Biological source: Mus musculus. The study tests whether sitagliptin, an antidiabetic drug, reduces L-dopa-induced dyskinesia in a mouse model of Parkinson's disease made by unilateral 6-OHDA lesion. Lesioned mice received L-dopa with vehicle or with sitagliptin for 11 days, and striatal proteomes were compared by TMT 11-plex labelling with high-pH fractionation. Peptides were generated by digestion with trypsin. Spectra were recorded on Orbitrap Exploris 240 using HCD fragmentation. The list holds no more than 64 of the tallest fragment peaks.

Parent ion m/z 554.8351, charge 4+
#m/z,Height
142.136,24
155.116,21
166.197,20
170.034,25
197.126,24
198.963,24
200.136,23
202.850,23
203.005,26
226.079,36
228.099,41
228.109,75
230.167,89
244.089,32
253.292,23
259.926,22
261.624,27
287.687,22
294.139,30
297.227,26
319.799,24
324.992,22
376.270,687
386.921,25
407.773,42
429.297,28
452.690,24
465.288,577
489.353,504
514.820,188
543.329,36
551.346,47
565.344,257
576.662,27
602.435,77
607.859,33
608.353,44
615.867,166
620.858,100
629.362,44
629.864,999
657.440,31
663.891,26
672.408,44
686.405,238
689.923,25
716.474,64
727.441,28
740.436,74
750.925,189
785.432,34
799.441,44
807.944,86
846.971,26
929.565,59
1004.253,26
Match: [TMT6plex]-IK[TMT6plex]NDVTELENLIK[TMT6plex] (almost certain, 99%)
Mods: a TMT 6/10/11-plex tag on the N-terminus, a TMT 6/10/11-plex tag on K2 and a TMT 6/10/11-plex tag on K13
Calculated monoisotopic mass: 2215.3396 Da
Precursor mass error: -12.8 ppm
Protein's organism: Mus musculus
Observed mass: 2215.311 Da
Annotation: internal EN-H2O at 226.08; intact tag at 230.17; internal EN at 244.09; y1 at 376.27; b3^2 at 407.77; b4^2 at 465.29; y2 at 489.35; b5^2 at 514.82; b6^2 at 565.34; y3 at 602.44; b7-H2O^2 at 620.86; b7^2 at 629.86; b8^2 at 686.41; y4 at 716.47; b9^2 at 750.93; b10-NH3^2 at 799.44; b10^2 at 807.94; b4 at 929.57